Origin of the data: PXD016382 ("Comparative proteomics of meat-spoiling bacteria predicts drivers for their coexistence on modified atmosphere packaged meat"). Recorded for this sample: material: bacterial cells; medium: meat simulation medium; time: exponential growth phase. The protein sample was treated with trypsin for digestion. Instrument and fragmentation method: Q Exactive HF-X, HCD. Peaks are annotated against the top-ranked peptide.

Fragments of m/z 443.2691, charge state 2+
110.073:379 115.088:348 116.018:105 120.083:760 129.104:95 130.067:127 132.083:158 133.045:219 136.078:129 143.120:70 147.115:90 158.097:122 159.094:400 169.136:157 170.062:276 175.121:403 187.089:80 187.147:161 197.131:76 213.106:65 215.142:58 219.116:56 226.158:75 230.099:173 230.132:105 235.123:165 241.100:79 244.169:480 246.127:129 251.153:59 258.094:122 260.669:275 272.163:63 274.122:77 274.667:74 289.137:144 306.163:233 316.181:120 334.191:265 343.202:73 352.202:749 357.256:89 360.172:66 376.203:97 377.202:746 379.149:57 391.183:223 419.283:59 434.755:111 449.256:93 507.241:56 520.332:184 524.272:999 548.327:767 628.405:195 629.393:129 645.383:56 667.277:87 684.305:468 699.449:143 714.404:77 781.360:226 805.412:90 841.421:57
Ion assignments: 244.17 y2, 159.09 imm(W), 628.41 y6, 699.45 y7, 434.76 precursor-17^2, 230.13 a2, 129.10 y1-18, 147.12 y1, 357.26 y3, 226.16 y2-18
Matches:
#1 WATAVLPK | 90%
Modifications: none; Calculated mass: 884.5120 Da; Share of listed intensity explained: 14%; Bonds covered: 5 of 7; Organism: Carnobacterium maltaromaticum; Measured neutral mass: 884.524 Da; Order taken from the database: T3-V5
Further peaks fit a co-eluting peptide: TLHPVPC(cam)FAMR [z=3] - 175.12 y1, 215.14 b2, 306.16 y2, 352.20 b3, 377.20 y3, 449.26 b4, 524.27 y4, 548.33 b5, 645.38 b6, 684.31 y5, 781.36 y6, 805.41 b7